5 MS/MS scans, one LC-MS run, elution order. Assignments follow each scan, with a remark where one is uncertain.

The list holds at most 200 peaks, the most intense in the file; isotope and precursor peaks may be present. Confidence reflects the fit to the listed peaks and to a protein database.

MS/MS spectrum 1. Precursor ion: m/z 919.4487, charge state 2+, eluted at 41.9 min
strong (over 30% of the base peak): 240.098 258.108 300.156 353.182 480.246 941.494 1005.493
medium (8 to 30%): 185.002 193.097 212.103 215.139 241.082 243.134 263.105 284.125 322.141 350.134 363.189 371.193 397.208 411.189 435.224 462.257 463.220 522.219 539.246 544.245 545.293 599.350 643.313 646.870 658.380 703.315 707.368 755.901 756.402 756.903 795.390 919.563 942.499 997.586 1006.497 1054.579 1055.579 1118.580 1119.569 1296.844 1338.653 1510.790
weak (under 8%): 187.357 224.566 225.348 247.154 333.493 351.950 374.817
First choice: EQLEGYLPGELM[Oxidation]VTDK, fairly high
Formula: C80H128N18O29S | Matched intensity: 65% | Bonds covered: 7 of 15 | Measured neutral mass: 1836.883 Da
Annotation: 240.098 b2-H2O; 241.082 b2-NH3; 258.108 b2; 284.125 internal PGE; 300.156 internal LEG; 350.134 internal EGY; 353.182 b3-H2O; 363.189 y3; 371.193 b3; 397.208 internal LPGE; 462.257 y4; 463.220 internal LEGY; 539.246 b5-H2O; 544.245 internal PGELM[Oxidation]; 545.293 y5-CH4SO; 643.313 internal PGELM[Oxidation]V; 658.380 y6-CH4SO; 941.494 y9-CH4SO; 942.499 y9-CH4SO 13C; 1005.493 y9; 1006.497 y9 13C; 1054.579 y10-CH4SO; 1055.579 y10-CH4SO 13C; 1118.580 y10; 1338.653 y12

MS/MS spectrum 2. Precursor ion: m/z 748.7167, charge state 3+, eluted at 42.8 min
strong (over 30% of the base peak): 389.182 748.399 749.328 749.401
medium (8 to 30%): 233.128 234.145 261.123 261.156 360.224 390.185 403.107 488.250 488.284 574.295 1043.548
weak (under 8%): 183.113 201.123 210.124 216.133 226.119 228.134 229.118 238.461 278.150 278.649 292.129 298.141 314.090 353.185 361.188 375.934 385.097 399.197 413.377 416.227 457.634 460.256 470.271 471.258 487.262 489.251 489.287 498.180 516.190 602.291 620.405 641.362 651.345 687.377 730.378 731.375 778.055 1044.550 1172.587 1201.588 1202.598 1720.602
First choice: VTDLLFM[Oxidation]HVEPSTALSAPGSR, fairly high
Formula: C98H158N26O32S | Matched intensity: 12% | Bonds covered: 7 of 20 | Measured neutral mass: 2243.128 Da
Annotation: 183.113 b2-H2O; 201.123 b2; 298.141 b3-H2O; 399.197 y4-NH3; 416.227 y4; 487.262 y5; 574.295 y6; 687.377 y7; 1043.548 y11; 1044.550 y11 13C; 1172.587 y12; 1201.588 b10; 1202.598 b10 13C

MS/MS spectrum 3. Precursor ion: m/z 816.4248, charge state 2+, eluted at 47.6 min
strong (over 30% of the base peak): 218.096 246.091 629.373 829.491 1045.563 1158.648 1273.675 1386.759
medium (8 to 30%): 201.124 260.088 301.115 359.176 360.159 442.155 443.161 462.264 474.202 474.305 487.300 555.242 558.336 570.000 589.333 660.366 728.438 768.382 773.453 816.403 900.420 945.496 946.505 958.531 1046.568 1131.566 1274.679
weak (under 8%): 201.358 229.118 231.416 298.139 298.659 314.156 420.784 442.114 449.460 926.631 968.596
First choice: NMLDLSETVAAGALAR, high
Formula: C68H118N20O24S | Matched intensity: 66% | Bonds covered: 10 of 15 | Measured neutral mass: 1630.835 Da
Annotation: 201.124 internal LS; 218.096 a2; 229.118 internal LD; 246.091 b2; 359.176 b3; 360.159 internal MLD; 474.202 b4; 487.300 y5; 558.336 y6; 629.373 y7; 728.438 y8; 829.491 y9; 958.531 y10; 1045.563 y11; 1046.568 y11 13C; 1158.648 y12; 1273.675 y13; 1274.679 y13 13C; 1386.759 y14

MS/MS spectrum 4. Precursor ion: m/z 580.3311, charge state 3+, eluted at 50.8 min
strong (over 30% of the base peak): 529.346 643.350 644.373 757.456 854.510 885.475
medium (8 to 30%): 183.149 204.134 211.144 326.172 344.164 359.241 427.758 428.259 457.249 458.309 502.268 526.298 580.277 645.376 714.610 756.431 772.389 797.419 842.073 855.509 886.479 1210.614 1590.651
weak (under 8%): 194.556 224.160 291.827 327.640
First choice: LPVM[Oxidation]SVLEPLDAVALR, high
Formula: C78H135N19O23S | Matched intensity: 79% | Bonds covered: 10 of 15 | Measured neutral mass: 1737.971 Da
Annotation: 183.149 a2; 211.144 b2; 326.172 internal PLD; 344.164 internal PVM[Oxidation]; 359.241 y3; 427.758 y8²⁺; 428.259 y8²⁺ 13C; 457.249 b4; 458.309 y4; 529.346 y5; 643.350 b6; 644.373 y6; 645.376 y6 13C; 756.431 b7; 757.456 y7; 854.510 y8; 855.509 y8 13C; 885.475 b8; 886.479 b8 13C

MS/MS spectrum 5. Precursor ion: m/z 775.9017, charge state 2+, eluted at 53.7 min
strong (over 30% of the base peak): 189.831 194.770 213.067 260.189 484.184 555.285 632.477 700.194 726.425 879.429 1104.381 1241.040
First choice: [Gln->pyro-Glu]-QADWIIDLGPGAGVR, low
Measured neutral mass: 1549.789 Da
Annotation: 484.184 b4; 726.425 y8

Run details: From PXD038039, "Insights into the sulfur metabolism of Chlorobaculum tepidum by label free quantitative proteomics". Sample source (organism): Chlorobaculum tepidum TLS. Sample conditions: material: extracellular sulfur globules; time: 40 hours post incubation. Protease for the digest: trypsin. Fragmentation | HCD.